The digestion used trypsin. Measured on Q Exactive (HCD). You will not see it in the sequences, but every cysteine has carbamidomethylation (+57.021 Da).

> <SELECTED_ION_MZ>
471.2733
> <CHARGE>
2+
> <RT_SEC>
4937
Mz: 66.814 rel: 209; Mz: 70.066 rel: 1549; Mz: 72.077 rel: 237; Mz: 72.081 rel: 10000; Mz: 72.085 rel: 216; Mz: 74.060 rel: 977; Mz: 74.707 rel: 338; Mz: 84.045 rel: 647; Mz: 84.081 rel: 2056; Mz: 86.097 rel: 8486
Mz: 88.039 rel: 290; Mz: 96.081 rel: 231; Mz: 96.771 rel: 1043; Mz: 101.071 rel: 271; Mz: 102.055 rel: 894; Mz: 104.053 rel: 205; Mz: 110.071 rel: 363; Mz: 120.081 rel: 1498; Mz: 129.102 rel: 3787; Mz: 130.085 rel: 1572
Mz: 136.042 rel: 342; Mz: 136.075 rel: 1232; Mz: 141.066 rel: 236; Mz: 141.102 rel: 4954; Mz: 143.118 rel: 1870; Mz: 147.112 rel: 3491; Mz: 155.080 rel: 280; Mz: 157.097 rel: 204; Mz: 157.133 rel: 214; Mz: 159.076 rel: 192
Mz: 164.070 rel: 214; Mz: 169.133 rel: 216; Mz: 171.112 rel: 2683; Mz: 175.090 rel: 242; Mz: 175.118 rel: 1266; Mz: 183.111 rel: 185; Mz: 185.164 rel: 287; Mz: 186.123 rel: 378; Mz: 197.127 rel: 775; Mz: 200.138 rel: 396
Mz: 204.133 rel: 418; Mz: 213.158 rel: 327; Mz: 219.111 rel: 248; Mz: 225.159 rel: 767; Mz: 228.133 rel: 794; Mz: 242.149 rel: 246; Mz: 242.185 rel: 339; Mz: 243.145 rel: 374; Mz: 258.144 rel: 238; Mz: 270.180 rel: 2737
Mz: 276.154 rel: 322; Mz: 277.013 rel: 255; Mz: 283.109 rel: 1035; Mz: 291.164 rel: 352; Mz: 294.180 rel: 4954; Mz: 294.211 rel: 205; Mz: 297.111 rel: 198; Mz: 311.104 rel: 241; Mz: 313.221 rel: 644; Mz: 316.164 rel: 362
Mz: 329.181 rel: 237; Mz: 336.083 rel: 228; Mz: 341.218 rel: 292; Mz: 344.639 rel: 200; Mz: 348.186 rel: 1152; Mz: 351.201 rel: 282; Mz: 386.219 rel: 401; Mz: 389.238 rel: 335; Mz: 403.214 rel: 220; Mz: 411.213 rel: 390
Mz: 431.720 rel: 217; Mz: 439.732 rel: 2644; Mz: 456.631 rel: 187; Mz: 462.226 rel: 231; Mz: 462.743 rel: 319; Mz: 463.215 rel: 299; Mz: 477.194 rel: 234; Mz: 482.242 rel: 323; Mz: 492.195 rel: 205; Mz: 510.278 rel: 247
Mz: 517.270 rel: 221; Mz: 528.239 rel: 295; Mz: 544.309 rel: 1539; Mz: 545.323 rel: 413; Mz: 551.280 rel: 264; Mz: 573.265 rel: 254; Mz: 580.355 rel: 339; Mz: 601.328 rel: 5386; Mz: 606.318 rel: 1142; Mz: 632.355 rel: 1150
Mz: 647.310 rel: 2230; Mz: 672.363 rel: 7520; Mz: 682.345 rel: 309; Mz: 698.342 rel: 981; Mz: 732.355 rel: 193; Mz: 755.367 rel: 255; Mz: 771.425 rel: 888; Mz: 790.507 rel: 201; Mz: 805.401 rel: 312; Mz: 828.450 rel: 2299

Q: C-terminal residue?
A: That is lysine (K).

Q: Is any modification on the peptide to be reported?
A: No, there is none to report.

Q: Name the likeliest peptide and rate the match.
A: LGVAGPVGSGK, secure

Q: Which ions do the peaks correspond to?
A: {"70.066": "immonium P", "72.081": "immonium V", "84.081": "immonium K-NH3", "86.097": "immonium L/I", "129.102": "y(1)-H2O", "130.085": "y(1)-NH3", "143.118": "a(2)", "147.112": "y(1)", "155.080": "internal GP", "157.097": "internal GV", "169.133": "internal PV-CO", "171.112": "b(2)", "186.123": "y(2)-H2O", "197.127": "internal PV", "204.133": "y(2)", "228.133": "internal GVA", "242.185": "a(3)", "270.180": "b(3)", "291.164": "y(3)", "313.221": "a(4)", "341.218": "b(4)", "348.186": "y(4)", "386.219": "y(9)++", "544.309": "y(6)", "601.328": "y(7)", "672.363": "y(8)", "771.425": "y(9)", "828.450": "y(10)"}

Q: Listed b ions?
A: b2, b3 and b4.